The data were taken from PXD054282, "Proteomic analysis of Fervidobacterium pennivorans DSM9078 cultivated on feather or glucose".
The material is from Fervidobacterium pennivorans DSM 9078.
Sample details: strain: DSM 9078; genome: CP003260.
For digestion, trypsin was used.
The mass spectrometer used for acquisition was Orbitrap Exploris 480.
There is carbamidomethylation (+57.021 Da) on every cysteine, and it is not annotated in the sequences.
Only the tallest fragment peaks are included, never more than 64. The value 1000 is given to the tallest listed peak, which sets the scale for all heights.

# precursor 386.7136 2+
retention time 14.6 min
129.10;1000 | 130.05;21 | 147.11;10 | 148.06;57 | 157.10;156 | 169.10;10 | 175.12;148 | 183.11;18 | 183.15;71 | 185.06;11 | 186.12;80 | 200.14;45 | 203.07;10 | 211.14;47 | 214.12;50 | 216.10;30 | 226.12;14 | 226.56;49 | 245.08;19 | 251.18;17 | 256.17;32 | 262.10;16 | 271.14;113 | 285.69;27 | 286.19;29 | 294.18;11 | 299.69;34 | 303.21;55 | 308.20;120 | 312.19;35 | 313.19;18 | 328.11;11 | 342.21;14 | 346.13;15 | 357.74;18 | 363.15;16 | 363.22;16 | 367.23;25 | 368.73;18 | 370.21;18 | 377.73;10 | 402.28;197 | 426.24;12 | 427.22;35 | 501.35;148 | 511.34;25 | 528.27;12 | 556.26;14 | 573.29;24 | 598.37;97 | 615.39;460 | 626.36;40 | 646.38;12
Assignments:
* 148.06 = y1 +E
* 262.10 = y2 +N
* 363.15 = y3 +T
* 573.29 = y5 +PI
* 200.14 = b2 +AK
* 313.19 = b6++
* 130.05 = y1-H2O
* 245.08 = y2-NH3
* 346.13 = y3-NH3
* 556.26 = y5-NH3
* 183.11 = b2-NH3
Peptide call: AKPITNE
Confidence in the match: 0.40
Close rivals: anything else, probability 0.60